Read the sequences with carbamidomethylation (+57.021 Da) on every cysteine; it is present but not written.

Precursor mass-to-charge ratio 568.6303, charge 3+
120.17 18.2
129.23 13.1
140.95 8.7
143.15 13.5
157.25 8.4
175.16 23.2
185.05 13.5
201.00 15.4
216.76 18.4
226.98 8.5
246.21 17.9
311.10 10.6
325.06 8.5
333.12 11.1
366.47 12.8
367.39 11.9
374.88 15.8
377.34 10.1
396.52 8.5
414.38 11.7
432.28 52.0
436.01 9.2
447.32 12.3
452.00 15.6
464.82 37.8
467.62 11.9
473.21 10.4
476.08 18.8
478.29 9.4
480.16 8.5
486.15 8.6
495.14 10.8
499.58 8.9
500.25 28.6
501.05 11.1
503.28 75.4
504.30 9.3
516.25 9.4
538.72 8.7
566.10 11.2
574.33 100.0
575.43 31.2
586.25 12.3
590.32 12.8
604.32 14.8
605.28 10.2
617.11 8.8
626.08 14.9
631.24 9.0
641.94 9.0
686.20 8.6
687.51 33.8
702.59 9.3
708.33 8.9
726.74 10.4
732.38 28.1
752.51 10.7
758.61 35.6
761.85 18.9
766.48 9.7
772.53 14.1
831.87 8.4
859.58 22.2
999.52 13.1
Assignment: MDQTQQLTALAAVSAR, very strong, 99%
Formula: C70H122N22O25S
Backbone bonds with an ion: 11 of 15
Protein: Uncharacterized protein (BK022_04880, A0A1S1P8M5)
Residues: 1-16
Order not fixed by the main ion series: M1-Q5
Matched peaks:
120.17 18.2 "n/a"
129.23 13.1 "n/a"
140.95 8.7 "n/a"
143.15 13.5 "n/a"
157.25 8.4 "n/a"
175.16 23.2 "y1+"
185.05 13.5 "n/a"
201.00 15.4 "n/a"
216.76 18.4 "y4++"
226.98 8.5 "n/a"
246.21 17.9 "y2+"
311.10 10.6 "n/a"
325.06 8.5 "n/a"
333.12 11.1 "y3+"
366.47 12.8 "n/a"
367.39 11.9 "n/a"
374.88 15.8 "n/a"
377.34 10.1 "n/a"
396.52 8.5 "n/a"
414.38 11.7 "n/a"
432.28 52.0 "y4+"
436.01 9.2 "n/a"
447.32 12.3 "n/a"
452.00 15.6 "n/a"
464.82 37.8 "b8-H2O++"
467.62 11.9 "n/a"
473.21 10.4 "n/a"
476.08 18.8 "n/a"
478.29 9.4 "n/a"
480.16 8.5 "n/a"
486.15 8.6 "n/a"
495.14 10.8 "n/a"
499.58 8.9 "n/a"
500.25 28.6 "n/a"
501.05 11.1 "n/a"
503.28 75.4 "y5+"
504.30 9.3 "y5+ iso1"
516.25 9.4 "n/a"
538.72 8.7 "n/a"
566.10 11.2 "b10++"
574.33 100.0 "y6+"
575.43 31.2 "y6+ iso1"
586.25 12.3 "b5-H2O+"
590.32 12.8 "n/a"
604.32 14.8 "b5+"
605.28 10.2 "n/a"
617.11 8.8 "n/a"
626.08 14.9 "n/a"
631.24 9.0 "n/a"
641.94 9.0 "n/a"
686.20 8.6 "n/a"
687.51 33.8 "y7+"
702.59 9.3 "n/a"
708.33 8.9 "n/a"
726.74 10.4 "n/a"
732.38 28.1 "b6+"
752.51 10.7 "n/a"
758.61 35.6 "y8+"
761.85 18.9 "n/a"
766.48 9.7 "n/a"
772.53 14.1 "n/a"
831.87 8.4 "n/a"
859.58 22.2 "y9+"
999.52 13.1 "b9-H2O+"

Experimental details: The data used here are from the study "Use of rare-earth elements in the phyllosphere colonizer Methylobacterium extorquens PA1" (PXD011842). The sample analysed here came from Methylorubrum extorquens PA1. Sample details: strain: PA1; material: bacterial cells. Digestion enzyme: trypsin. MS instrument: Orbitrap Fusion | fragmentation: HCD. The fragment scans are low resolution (about ±0.5 m/z).